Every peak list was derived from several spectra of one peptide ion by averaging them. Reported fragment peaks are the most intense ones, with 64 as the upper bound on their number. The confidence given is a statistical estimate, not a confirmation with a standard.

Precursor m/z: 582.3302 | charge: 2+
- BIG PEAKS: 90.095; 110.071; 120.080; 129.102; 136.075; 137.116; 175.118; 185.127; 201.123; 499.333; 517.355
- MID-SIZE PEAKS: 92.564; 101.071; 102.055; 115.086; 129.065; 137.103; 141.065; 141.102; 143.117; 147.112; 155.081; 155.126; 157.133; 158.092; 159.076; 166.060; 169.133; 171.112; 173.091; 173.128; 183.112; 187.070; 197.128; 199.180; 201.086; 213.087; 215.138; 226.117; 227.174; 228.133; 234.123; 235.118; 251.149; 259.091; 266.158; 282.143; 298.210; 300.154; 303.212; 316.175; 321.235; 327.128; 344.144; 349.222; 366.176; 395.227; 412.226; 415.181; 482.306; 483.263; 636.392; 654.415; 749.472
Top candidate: ADLDIHPVKR (confident, 99%)
PTMs: none; Theoretical neutral mass: 1162.6459 Da; Bond coverage: 7 of 9; Taxon: Escherichia coli
Interpreted peaks: imm H at 110.071 | y4 at 499.333 | y1 at 175.118 | y5 at 636.392 | b4 at 415.181 | a2 at 159.076 | b2 at 187.070 | internal DLD at 344.144 | b3 at 300.154 | y2 at 303.212 | y6 at 749.472 | y4-NH3 at 482.306 | internal DIH at 366.176 | b3-H2O at 282.143 | y1-NH3 at 158.092

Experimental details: Species sampled: Escherichia coli. Ion dissociation was performed by HCD.